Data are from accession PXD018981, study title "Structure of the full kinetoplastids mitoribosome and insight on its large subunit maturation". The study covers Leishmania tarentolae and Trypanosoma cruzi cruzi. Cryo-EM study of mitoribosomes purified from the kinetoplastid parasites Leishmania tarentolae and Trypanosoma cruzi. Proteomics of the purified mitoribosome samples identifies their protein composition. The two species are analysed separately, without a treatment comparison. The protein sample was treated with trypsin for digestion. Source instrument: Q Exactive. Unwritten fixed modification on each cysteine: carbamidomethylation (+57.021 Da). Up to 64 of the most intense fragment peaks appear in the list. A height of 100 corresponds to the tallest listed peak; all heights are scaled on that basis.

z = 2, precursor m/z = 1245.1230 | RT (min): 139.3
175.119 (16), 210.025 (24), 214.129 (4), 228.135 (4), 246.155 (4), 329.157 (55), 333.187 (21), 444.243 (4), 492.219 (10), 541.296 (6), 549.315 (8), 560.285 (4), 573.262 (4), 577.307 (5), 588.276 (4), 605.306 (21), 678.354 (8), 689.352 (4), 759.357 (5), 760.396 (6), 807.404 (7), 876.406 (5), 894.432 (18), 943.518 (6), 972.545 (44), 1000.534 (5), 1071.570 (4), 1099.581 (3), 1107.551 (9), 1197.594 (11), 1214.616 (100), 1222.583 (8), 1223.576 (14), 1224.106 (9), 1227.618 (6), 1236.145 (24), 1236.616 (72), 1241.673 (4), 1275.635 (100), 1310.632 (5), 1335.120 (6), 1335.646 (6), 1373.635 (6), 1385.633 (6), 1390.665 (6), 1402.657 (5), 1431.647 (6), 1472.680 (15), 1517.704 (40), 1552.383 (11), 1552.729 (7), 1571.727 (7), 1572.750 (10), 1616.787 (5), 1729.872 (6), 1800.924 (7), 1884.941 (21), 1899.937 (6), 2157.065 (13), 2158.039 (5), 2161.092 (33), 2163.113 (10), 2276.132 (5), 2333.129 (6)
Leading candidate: RGDYIPGLQVDGMDVLAVQEGTR [high]
Formula: C106H173N31O36S
Monoisotopic mass: 2488.2380 Da
Error: -2.6 ppm
Explained intensity: 77%
Bond coverage: 17 of 22
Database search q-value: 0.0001
Interpreted peaks: y1 at 175.119 | y3 at 333.187 | y6 at 689.352 | y7 at 760.396 | y9 at 972.545 | y12 at 1275.635 | y13 at 1390.665 | y18 at 1884.941 | y20 at 2161.092 | y21 at 2276.132 | y22 at 2333.129 | b2 at 214.129 | b3 at 329.157 | b4 at 492.219 | b5 at 605.306 | b9 at 1000.534 | b10 at 1099.581 | b11 at 1214.616 | b13 at 1402.657 | b14 at 1517.704 | b14 2+ at 759.357 | b15 at 1616.787 | b16 at 1729.872 | b17 at 1800.924 | b18 at 1899.937 | b20 at 2157.065 | b21 2+ at 1107.551 | y5-NH3 at 573.262 | y13-NH3 at 1373.635 | y14-NH3 at 1472.680 | b5-NH3 at 588.276 | b11-NH3 at 1197.594 | b13-NH3 at 1385.633 | a5 at 577.307 | precursor-H2O 2+ at 1236.145 | precursor-NH3 2+ at 1236.616 | int(QV) at 228.135